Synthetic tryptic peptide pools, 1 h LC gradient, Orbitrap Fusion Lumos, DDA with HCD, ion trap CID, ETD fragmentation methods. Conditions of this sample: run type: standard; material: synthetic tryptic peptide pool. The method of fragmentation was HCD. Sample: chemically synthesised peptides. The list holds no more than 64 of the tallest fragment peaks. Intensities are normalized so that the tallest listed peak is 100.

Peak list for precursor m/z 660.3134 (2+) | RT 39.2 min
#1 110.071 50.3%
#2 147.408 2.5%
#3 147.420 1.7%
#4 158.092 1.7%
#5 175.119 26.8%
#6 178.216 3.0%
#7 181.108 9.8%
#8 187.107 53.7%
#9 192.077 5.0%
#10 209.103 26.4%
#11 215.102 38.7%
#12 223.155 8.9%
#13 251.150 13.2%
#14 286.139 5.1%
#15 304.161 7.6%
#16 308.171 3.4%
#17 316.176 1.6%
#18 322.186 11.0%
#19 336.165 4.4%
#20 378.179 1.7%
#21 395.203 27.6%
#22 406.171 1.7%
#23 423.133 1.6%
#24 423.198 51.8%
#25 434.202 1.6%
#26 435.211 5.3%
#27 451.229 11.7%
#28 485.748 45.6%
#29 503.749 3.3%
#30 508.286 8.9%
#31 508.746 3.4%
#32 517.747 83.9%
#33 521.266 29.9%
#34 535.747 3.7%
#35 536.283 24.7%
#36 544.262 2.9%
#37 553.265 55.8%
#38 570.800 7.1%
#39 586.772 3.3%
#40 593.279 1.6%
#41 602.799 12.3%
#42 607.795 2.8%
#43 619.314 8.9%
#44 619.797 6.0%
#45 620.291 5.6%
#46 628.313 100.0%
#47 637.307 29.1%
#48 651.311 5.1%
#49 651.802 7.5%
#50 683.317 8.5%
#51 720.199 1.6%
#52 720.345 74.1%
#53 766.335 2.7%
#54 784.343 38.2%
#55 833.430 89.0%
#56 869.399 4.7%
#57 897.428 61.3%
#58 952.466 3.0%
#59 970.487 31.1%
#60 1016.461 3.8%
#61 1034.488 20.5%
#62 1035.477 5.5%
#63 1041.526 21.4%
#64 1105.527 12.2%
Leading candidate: DVAHLM[+15.9949]WFER
Reliability: near certain
Other possibilities: none
Monoisotopic mass: 1318.6128 Da | Precursor mass error: -0.5 ppm | Matched intensity: 95% | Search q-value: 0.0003 | Neutral mass: 1318.612 Da
Ion assignments: 628.31 parent-CH4SO²⁺, 833.43 y6-CH4SO, 517.75 y7²⁺, 720.35 y5-CH4SO, 897.43 y6, 553.27 y8²⁺, 187.11 a2, 423.20 b4, 110.07 immonium H, 485.75 y7-CH4SO²⁺, 215.10 b2, 784.34 y5, 970.49 y7-CH4SO, 521.27 y8-CH4SO²⁺, 637.31 y4, 395.20 a4, 175.12 y1, 209.10 internal AH, 536.28 b5, 1041.53 y8-CH4SO, 1034.49 y7, 251.15 internal HL, 602.80 y9²⁺, 1105.53 y8, 451.23 y3, 322.19 internal AHL, 181.11 internal AH-CO, 223.16 internal HL-CO, 508.29 a5, 619.31 b6-CH4SO, 683.32 b6, 304.16 y2, 651.80 parent-NH3²⁺, 570.80 y9-CH4SO²⁺, 1035.48 y7+i, 286.14 b3, 651.31 parent-H2O²⁺, 869.40 b7, 1016.46 b8, 308.17 internal VAH, 952.47 b8-CH4SO, 544.26 y8-H2O²⁺, 766.34 y5-H2O, 158.09 y1-NH3, 434.20 y3-NH3